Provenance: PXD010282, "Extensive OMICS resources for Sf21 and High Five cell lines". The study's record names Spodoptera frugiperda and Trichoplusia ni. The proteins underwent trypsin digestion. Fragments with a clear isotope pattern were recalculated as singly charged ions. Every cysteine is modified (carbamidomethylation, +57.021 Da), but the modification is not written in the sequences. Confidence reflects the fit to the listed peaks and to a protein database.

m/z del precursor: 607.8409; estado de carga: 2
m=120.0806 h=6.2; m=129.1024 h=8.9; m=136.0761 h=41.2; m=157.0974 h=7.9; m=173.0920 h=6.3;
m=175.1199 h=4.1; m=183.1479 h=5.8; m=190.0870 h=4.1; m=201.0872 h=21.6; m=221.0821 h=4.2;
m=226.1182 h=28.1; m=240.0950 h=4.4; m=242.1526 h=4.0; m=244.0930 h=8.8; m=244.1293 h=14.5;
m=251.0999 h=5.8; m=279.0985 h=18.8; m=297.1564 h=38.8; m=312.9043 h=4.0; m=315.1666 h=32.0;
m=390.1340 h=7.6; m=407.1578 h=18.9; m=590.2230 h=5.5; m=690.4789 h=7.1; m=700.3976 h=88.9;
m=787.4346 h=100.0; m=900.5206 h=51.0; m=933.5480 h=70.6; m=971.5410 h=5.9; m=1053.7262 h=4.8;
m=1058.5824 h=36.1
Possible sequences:
#1 [Carbamyl]-LSALSPEVISR (confidence 0.85)
Elemental formula: C52H91N15O18
Mass error: +0.5 ppm
Matched intensity: 63%
Cleavages seen: 6 of 10
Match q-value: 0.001
Neutral mass: 1213.667 Da
Residues whose order the peaks leave open: P6-S10
Peak annotations:
- 175.12: y1
- 700.40: y6
- 787.43: y7
- 900.52: y8
- 971.54: y9
- 1058.58: y10
- 157.10: b1
- 244.13: b2
- 315.17: b3
- 226.12: b2-H2O
- 297.16: b3-H2O
- 129.10: a1